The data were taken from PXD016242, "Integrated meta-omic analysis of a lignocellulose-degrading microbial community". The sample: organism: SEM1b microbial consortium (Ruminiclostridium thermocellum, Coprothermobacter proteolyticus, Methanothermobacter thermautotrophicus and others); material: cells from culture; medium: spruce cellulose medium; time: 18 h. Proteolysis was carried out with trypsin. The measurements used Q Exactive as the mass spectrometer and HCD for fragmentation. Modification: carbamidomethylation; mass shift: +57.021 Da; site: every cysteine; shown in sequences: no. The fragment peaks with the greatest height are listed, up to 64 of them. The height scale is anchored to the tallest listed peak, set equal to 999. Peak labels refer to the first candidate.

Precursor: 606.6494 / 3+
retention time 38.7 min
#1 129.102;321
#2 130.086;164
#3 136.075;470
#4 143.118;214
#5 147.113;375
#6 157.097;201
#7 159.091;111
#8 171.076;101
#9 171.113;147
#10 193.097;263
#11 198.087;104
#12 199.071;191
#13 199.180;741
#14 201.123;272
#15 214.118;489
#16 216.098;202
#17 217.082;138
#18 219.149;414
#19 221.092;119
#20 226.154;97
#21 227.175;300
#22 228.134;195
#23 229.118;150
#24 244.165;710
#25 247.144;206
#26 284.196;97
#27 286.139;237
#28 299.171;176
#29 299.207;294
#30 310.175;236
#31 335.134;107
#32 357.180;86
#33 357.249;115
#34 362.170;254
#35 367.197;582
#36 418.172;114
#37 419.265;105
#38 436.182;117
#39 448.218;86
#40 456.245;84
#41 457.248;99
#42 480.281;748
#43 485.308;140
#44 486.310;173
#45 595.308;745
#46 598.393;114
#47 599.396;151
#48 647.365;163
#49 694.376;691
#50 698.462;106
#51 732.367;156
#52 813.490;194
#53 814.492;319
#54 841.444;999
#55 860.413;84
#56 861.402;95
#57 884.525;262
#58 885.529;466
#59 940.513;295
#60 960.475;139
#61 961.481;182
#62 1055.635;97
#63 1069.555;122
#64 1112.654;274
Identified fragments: 841.444 [y7] | 480.281 [y4] | 595.308 [y5] | 199.180 [a2] | 694.376 [y6] | 367.197 [y3] | 136.075 [immonium Y] | 219.149 [VF-28 internal] | 147.113 [y1] | 129.102 [y1-18] | 227.175 [b2] | 940.513 [y8] | 201.123 [EV-28 internal] | 193.097 [GY-28 internal] | 362.170 [FVD internal] | 286.139 [DLG internal] | 310.175 [y2] | 143.118 [IG-28 internal] | 247.144 [VF internal] | 216.098 [NT internal] | 199.071 [SE-18 internal] | 130.086 [y1-17] | 229.118 [EV internal] | 171.113 [IG internal] | 217.082 [SE internal] | 1069.555 [y9] | 221.092 [GY internal] | 436.182 [GYNT internal] | 335.134 [GYN internal] | 198.087 [NT-18 internal] | 284.196 [b3] | 861.402 [b8-17] | 448.218 [IGYN internal] | 860.413 [b8-18]
Sequence: IIGYNTSEVFVDLGYK (99%)
Modifications: none
Monoisotopic mass: 1816.9247 Da
Mass error: +0.9 ppm
Backbone bonds with an ion: 11 of 15
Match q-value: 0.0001
Organism: Thermoclostridium stercorarium
Measured neutral mass: 1816.926 Da
Apparently also in the isolation window: VGGLADVLGALPK, 2+, precursor 605.36. Ions: 157.097 [b2] | 214.118 [b3] | 244.165 [y2] | 357.249 [y3] | 485.308 [y5] | 598.393 [y6]